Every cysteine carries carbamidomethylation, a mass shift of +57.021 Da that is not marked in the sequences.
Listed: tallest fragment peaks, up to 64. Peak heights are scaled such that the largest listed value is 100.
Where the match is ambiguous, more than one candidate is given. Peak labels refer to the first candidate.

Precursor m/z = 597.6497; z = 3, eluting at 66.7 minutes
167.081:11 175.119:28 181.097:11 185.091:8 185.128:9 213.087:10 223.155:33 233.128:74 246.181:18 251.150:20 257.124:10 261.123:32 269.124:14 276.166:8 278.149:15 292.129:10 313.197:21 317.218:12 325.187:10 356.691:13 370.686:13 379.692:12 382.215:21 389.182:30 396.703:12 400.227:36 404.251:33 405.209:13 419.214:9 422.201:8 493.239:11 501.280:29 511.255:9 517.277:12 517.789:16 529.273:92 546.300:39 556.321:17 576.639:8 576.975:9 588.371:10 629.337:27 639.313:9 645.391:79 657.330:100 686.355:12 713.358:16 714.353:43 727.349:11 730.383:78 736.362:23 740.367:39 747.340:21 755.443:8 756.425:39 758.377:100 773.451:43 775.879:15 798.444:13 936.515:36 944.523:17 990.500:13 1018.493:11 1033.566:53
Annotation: {"246.181": "y2", "317.218": "y3", "404.251": "y4", "588.371": "y6", "645.391": "y7", "773.451": "y8", "936.515": "y9", "1033.566": "y10", "313.197": "b3", "400.227": "b4", "529.273": "b5", "657.330": "b6", "758.377": "b7", "379.692": "b7++", "1018.493": "b9", "755.443": "y8-H2O", "756.425": "y8-NH3", "639.313": "b6-H2O", "740.367": "b7-H2O", "370.686": "b7-H2O++", "419.214": "b8-H2O++", "501.280": "a5", "629.337": "a6", "730.383": "a7", "990.500": "a9", "185.128": "int(AL)", "233.128": "int(PY-CO)", "257.124": "int(QGA)", "261.123": "int(PY)", "292.129": "int(YQ)", "389.182": "int(PYQ)"}
Proposed peptides:
- RGVSEQTPYQGALSAVK (0.99)
PTMs: none
Precursor error: -2.8 ppm
Matched intensity: 67%
Neutral mass: 1789.927 Da
Stretches of unproven order: R1-V3, A12-L13, V16-K17
Apparently also in the isolation window: RGASIALEAANPAYETR [z=3] - y1 175.119, y2 276.166, y3 405.209, b6 556.321, y6 736.362, b8 798.444

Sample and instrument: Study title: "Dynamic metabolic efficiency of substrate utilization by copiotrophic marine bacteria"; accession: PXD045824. The study's record names Alteromonas macleodii and Ruegeria pomeroyi DSS-3. The sample: strain: DSS-3; material: cells; medium: glucose + acetate. Peptides were produced with trypsin as the protease. Instrument | Orbitrap Fusion.